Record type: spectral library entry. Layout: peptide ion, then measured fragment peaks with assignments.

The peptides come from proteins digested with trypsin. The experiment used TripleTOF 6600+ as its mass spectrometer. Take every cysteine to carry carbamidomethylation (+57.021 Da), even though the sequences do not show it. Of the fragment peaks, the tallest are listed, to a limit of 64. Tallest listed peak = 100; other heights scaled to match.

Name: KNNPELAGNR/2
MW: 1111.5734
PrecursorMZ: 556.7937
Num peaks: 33
129.101 8
340.185 4 int(PEL)
346.183 5 y3
357.185 9 b3
389.783 2
411.206 2
423.257 3
429.187 2
436.240 4
443.169 4
444.150 4
490.159 4
491.165 4
529.341 4
530.296 5 y5
539.221 4
540.345 4
547.789 3 parent-H2O^2
548.280 4 parent-NH3^2
575.291 2
623.326 9
756.401 11 y7
870.447 7 y8
929.296 1
938.469 1 b9
974.435 1
976.545 1
984.400 1
984.480 10 y9
995.450 4
1024.354 1
1112.579 100 parent
1327.543 1
Posterior probability: 0.99

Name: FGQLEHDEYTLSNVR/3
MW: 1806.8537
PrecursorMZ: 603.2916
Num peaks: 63
110.068 8
120.078 72 imm F
129.100 8
136.078 38 imm Y
157.133 25
175.122 8 y1
177.100 8 a2
185.131 8
187.140 8
205.098 8 b2
222.125 8
249.162 21
277.156 21
348.195 19
356.176 8
358.172 8
358.211 11
361.215 13
464.709 13
475.259 68 y4
546.249 34
560.232 13 b9^2
588.349 47 y5
591.305 13
593.801 17
597.294 17 parent-H2O^3
615.350 21
617.312 17
681.834 17
689.398 76 y6
735.391 13
738.364 21 y12^2
744.385 34
793.390 17 y13-H2O^2
802.391 13 y13^2
816.434 8
821.895 13 y14-H2O^2
830.904 100 y14^2
852.463 13 y7
857.480 42
939.368 8 b8-NH3
955.394 8
956.428 42 b8
981.485 8 y8
992.519 21
1020.516 51
1021.542 8
1055.443 25
1091.479 8 a9
1096.518 17 y9
1096.606 4
1119.458 48 b9
1176.445 8
1176.511 4
1202.521 13 b10-H2O
1220.524 8 b10
1233.572 8 y10
1233.644 4
1243.702 13
1280.645 4
1332.639 4
1390.634 4
1475.702 4 y12
Posterior probability: 0.99